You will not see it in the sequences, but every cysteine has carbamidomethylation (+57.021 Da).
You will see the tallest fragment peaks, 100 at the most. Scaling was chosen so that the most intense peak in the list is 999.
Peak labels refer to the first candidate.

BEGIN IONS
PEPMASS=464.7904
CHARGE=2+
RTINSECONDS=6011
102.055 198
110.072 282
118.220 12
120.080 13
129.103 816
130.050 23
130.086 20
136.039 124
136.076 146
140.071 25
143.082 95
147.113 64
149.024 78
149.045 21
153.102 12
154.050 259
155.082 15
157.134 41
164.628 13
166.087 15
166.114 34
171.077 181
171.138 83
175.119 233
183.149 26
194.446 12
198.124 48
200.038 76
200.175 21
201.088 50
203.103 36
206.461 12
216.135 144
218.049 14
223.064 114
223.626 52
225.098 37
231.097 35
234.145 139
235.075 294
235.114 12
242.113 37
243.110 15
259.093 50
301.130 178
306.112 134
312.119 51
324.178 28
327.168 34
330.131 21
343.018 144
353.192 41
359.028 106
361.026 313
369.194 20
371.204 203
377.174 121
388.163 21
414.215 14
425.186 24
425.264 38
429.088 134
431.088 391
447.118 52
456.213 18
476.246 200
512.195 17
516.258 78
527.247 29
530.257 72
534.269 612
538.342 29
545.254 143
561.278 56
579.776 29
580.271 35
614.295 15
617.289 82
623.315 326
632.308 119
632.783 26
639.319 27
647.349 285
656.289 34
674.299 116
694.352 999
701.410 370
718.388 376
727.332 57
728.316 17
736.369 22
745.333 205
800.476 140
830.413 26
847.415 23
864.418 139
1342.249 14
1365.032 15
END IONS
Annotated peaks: y1 = 175.119, y3 = 425.264, y4 = 538.342, y5 = 701.410, y6 = 800.476, a2 = 200.175, Imm-H = 110.072, Imm-Y = 136.076
Shortlist:
* KVYLIHR [0.90]
Modifications: none | Chemical formula: C44H73N13O9 | Mass error: +0.9 ppm | Intensity explained: 12% | Cleavages seen: 5 of 6 | Precursor neutral mass: 927.566 Da

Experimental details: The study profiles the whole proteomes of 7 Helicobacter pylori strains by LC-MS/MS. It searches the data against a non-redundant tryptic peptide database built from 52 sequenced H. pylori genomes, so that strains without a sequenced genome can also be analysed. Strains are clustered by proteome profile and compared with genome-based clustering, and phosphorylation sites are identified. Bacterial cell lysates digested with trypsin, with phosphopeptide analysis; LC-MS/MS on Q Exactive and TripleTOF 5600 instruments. Sample details: organism: Helicobacter pylori. For digestion, trypsin was used.